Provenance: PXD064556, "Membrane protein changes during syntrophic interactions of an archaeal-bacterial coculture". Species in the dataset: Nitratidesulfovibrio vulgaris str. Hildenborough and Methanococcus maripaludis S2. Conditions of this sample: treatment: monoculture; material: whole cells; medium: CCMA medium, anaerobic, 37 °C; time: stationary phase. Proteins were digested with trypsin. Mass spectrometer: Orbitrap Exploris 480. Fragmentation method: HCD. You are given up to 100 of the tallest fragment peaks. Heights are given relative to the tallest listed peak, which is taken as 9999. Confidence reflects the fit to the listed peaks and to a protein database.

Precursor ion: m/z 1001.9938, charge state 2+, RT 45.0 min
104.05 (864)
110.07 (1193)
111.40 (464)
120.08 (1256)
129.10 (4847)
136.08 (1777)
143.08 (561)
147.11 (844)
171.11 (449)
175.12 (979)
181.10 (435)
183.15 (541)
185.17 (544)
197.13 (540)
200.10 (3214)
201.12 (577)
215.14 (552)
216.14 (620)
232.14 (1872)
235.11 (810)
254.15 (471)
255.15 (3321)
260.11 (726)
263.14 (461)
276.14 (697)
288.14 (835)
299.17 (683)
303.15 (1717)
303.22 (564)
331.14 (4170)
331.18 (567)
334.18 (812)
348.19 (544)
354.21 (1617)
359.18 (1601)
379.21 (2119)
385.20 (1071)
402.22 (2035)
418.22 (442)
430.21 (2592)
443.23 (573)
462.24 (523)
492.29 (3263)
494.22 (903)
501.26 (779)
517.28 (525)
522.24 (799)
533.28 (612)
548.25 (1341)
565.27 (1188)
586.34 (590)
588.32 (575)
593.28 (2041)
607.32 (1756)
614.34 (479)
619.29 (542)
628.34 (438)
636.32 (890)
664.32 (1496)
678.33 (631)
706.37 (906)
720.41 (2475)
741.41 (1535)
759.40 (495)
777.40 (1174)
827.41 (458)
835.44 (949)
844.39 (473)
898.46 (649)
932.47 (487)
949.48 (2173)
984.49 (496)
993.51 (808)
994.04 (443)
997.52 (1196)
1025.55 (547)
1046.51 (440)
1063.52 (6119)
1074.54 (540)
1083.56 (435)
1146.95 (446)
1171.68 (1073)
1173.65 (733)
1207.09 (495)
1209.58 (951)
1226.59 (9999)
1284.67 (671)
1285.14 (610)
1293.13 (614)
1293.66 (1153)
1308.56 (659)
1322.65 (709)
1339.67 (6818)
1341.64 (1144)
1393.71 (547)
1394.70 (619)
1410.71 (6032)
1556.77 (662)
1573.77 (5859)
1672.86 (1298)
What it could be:
1) AAGMVYALYNNDLDLFGR - 99%
Modifications: none
Elemental formula: C90H135N23O27S
Calculated monoisotopic mass: 2001.9618 Da
Precursor mass error: +5.6 ppm
Explained intensity: 63%
Bond coverage: 16 of 17
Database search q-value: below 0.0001
From protein: Homoserine kinase (thrB, Q6M0H5)
Interpreted peaks:
104.05 → M immonium
120.08 → F immonium
136.08 → Y immonium
143.08 → b2
175.12 → y1
200.10 → b3
232.14 → y2
235.11 → internal-YA
260.11 → internal-AGM
263.14 → internal-VY
288.14 → internal-GMV
303.15 → a4
331.14 → b4
334.18 → internal-VYA
348.19 → internal-YAL
359.18 → internal-AGMV
379.21 → y3
402.22 → a5
430.21 → b5
462.24 → internal-ALYN
492.29 → y4
593.28 → b6
607.32 → y5
636.32 → a7
664.32 → b7
720.41 → y6
759.40 → b8-H2O
777.40 → b8
835.44 → y7
949.48 → y8
1063.52 → y9
1209.58 → y10-NH3
1226.59 → y10
1322.65 → y11-NH3
1339.67 → y11
1410.71 → y12
1573.77 → y13
1672.86 → y14